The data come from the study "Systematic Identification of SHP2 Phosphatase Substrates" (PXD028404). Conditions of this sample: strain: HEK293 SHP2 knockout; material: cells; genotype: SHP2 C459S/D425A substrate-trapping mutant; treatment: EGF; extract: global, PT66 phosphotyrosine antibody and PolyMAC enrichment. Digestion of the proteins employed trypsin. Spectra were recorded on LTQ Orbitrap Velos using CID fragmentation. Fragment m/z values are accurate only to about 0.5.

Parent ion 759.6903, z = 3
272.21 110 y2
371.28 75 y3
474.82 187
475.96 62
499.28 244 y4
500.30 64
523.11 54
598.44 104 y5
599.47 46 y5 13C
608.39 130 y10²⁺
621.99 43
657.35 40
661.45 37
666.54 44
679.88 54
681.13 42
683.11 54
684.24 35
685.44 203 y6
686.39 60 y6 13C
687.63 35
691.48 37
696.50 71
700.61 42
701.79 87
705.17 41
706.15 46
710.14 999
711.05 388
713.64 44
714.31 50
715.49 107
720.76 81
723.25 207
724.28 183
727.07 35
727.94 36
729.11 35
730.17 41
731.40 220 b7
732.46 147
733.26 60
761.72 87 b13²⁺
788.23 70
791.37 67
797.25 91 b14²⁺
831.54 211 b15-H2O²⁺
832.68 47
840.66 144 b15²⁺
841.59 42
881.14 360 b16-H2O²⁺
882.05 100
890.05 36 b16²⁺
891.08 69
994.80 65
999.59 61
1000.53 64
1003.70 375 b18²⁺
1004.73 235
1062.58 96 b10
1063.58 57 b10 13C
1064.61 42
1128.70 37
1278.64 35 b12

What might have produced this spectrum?
(-17.03)-QPAPKPEPSFSEY(+79.97)ASVQVPR - fairly high; or (-17.03)-QPAPKPEPSFS(+79.97)EYASVQVPR - very low

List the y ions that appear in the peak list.
y2, y3, y4, y5, y6 and y10.

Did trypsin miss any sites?
Zero.

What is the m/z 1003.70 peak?
What appears at m/z 1003.70 is b18²⁺, namely the first 18 residues (QPAPKPEPSFSEYASVQV), charge 2+.

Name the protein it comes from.
Tyrosine-protein phosphatase non-receptor type substrate 1 (SIRPA, P78324), residues 484 to 503.